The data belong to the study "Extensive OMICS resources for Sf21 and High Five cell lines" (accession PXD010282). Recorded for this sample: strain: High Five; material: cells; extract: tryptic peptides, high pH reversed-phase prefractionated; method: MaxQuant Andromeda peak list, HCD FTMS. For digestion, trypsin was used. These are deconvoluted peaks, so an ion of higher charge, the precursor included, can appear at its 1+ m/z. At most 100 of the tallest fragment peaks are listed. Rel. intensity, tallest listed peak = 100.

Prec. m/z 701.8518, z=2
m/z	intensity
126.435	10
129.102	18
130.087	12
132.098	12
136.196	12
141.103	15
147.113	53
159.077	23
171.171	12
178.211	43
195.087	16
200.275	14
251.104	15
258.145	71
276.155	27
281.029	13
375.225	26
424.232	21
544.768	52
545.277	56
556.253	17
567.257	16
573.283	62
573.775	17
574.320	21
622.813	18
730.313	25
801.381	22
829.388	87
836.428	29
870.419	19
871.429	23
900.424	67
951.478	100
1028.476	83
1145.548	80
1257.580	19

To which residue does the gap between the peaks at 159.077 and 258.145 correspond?
The difference is 99.068, which corresponds to valine (V), residue mass 99.068.

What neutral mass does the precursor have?
By the relation M = (m/z − 1.00728) × 2, M is 1401.689 Da.

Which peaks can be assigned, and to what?
147.113 [y1 +K], 276.155 [y2 +E], 375.225 [y3 +V], 574.320 [y5 +AQ], 951.478 [y8 +DYV], 544.768 [y9++ +H], 1145.548 [y10 +G], 573.283 [y10++], 622.813 [y11++ +V], 159.077 [b2 +SA], 258.145 [b3 +V], 567.257 [b6 +GHD], 730.313 [b7 +Y], 829.388 [b8 +V], 900.424 [b9 +A], 1028.476 [b10 +Q], 129.102 [y1-H2O], 130.087 [y1-NH3], 195.087 [int(GH)]

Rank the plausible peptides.
1. SAVGHDYVAQVEK | 99%

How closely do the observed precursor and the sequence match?
The expected m/z is 701.8517, making the error +0.1 ppm.